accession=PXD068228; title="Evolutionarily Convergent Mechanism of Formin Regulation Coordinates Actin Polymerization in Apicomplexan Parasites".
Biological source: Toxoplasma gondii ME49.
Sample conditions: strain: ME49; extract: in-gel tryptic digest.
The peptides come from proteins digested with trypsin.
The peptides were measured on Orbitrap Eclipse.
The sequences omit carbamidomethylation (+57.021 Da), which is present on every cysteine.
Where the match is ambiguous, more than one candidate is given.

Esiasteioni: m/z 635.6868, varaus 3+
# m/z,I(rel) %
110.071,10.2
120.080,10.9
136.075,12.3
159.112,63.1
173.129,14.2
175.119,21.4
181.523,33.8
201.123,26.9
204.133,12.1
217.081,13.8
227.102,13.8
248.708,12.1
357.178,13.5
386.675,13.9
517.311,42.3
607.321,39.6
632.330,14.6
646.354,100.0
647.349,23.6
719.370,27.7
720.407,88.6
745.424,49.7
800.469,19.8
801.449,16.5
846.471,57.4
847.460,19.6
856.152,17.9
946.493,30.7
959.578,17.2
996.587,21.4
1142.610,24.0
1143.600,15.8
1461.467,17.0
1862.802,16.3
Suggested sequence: LVEHQLPELTVETLQR
Match probability: 99%
Chemical formula: C84H141N23O27 | Share of listed intensity explained: 52% | Backbone bonds with an ion: 7 of 15 | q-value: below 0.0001 | Source protein: Beta-catenin family protein 1, putative (TGME49_239930, A0A125YM78) | Residues: 181-196 | Taxon: Toxoplasma gondii | Neutral mass: 1904.039 Da
Annotated peaks: 110.071 [H immonium] | 173.129 [internal-TV-CO] | 175.119 [y1] | 201.123 [internal-TV] | 227.102 [internal-PE] | 517.311 [y4] | 607.321 [b5] | 646.354 [y5] | 720.407 [b6] | 745.424 [y6] | 846.471 [y7] | 1143.600 [b10-NH3]